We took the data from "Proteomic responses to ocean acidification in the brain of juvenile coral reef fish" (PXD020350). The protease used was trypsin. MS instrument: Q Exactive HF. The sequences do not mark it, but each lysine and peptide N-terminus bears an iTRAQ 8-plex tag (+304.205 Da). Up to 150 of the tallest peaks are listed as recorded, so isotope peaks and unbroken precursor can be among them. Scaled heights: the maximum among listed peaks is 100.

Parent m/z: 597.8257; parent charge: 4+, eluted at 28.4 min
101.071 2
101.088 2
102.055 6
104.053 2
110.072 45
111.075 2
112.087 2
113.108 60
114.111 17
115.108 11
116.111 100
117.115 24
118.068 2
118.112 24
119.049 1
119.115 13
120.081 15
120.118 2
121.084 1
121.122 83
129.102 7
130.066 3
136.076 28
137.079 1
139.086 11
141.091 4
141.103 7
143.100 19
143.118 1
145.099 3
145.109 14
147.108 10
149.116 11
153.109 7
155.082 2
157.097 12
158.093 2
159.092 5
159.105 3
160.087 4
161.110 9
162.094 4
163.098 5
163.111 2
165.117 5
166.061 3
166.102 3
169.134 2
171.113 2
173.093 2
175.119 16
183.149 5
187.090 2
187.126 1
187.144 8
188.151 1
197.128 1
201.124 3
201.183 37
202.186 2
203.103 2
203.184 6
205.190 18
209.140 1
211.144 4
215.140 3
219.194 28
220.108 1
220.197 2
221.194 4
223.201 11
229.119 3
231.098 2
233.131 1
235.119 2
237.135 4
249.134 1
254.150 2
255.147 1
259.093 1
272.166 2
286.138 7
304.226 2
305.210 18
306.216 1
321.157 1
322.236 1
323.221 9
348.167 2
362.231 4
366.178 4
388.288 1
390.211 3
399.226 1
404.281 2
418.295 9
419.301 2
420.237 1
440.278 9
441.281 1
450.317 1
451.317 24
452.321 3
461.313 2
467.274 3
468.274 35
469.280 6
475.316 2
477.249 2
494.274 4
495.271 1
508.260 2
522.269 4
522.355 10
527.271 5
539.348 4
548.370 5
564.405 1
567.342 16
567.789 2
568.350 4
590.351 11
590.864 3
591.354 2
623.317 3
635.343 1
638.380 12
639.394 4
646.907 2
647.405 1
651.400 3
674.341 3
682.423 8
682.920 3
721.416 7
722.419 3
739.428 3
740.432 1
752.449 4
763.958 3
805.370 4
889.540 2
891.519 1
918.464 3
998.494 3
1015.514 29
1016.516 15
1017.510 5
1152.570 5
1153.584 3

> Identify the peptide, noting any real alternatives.
YVATLGVEVHPLMFHTNR
Estimated probability: 99%

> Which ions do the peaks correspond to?
175.119 is y1+, 390.211 is y3+, 527.271 is y4+, 674.341 is y5+, 805.370 is y6+, 918.464 is y7+, 1015.514 is y8+, 508.260 is y8++, 1152.570 is y9+, 468.274 is b1+, 567.342 is b2+, 638.380 is b3+, 739.428 is b4+, 158.093 is y1-NH3+, 998.494 is y8-NH3+, 567.789 is y9-H2O++, 721.416 is b4-H2O+, 891.519 is b6-H2O+, 440.278 is a1+, 539.348 is a2+, 286.138 is int GVE, 348.167 is int EVH-H2O, 366.178 is int EVH, 399.226 is int LGVE, 102.055 is imm E, 104.053 is imm M, 110.072 is imm H, 112.087 is imm R-NH3, 136.076 is imm Y, 305.210 is intact tag, 113.108 is reporter ion, 114.111 is reporter ion, 115.108 is reporter ion, 116.111 is reporter ion, 117.115 is reporter ion, 118.112 is reporter ion, 119.115 is reporter ion, 120.118 is reporter ion, 121.122 is reporter ion, 111.075 is imm H iso1, 137.079 is imm Y iso1, 306.216 is intact tag iso1, 441.281 is a1+ iso1, 469.280 is b1+ iso1, 568.350 is b2+ iso1, 722.419 is b4-H2O+ iso1, 740.432 is b4+ iso1, 1016.516 is y8+ iso1, 1017.510 is y8+ iso2